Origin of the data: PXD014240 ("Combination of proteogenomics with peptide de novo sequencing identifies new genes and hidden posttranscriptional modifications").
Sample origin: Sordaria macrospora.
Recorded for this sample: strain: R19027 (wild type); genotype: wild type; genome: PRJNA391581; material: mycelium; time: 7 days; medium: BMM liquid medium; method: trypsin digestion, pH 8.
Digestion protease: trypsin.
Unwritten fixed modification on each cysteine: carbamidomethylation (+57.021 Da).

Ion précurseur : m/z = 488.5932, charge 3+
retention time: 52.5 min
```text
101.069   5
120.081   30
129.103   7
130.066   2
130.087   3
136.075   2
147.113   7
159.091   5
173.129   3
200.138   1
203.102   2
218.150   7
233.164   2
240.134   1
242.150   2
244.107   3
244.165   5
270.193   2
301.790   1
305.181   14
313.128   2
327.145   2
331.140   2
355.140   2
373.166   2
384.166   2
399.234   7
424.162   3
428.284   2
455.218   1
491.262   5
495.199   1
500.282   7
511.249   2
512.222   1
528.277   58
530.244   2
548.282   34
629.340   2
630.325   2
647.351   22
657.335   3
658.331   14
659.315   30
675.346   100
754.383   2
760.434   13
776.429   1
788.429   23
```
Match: RLEEFLQGWSAK
Assignment confidence: very strong
PTMs: none
Chemical formula: C67H102N18O19
Calculated mass: 1462.7569 Da
Matched intensity: 87%
Neutral mass: 1462.758 Da
Stretches of unproven order: R1-L2
Interpreted peaks:
120.081	imm. F
129.103	y1-H2O
130.087	y1-NH3
147.113	y1
159.091	imm. W
200.138	y2-H2O
218.150	y2
242.150	int LQ
244.107	int GW
270.193	b2
305.181	y3
313.128	int GWS-H2O
331.140	int GWS
399.234	b3
491.262	y4
500.282	a4
511.249	b4-NH3
528.277	b4
548.282	y5
647.351	a5
657.335	b5-H2O
659.315	y6-NH3
675.346	b5
760.434	a6
788.429	b6